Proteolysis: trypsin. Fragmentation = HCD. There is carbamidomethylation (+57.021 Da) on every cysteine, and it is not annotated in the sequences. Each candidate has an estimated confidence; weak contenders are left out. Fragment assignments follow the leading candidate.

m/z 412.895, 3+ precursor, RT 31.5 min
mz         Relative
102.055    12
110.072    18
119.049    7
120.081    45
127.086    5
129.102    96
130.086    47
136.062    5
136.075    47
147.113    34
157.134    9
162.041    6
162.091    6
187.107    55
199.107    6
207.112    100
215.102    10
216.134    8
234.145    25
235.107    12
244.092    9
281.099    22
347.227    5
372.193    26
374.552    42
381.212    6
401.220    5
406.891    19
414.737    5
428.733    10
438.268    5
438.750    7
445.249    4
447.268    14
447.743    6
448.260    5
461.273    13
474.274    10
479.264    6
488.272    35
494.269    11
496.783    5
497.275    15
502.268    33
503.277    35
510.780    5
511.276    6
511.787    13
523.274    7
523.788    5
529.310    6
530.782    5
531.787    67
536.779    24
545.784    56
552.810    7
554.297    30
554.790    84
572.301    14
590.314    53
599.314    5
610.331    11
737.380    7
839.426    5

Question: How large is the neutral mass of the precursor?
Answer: Taking the proton mass 1.00728 off the m/z and then multiplying by 3 gives 1235.663 Da.

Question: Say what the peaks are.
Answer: y1 = 147.11, y2 = 234.15, y3 = 381.21, y7 2+ = 447.27, y8 2+ = 511.79, y9 3+ = 374.55, b2 = 215.10, b6 2+ = 372.19, b7 2+ = 428.73, b8 2+ = 502.27, b9 2+ = 545.78, y1-H2O = 129.10, y1-NH3 = 130.09, y2-H2O = 216.13, y7-H2O 2+ = 438.27, y7-NH3 2+ = 438.75, y8-NH3 2+ = 503.28, y9-NH3 2+ = 552.81, b9-H2O 2+ = 536.78, a2 = 187.11, precursor-H2O 3+ = 406.89, imm E = 102.06, imm F = 120.08

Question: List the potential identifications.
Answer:
#1 DVERSRIFSK	99%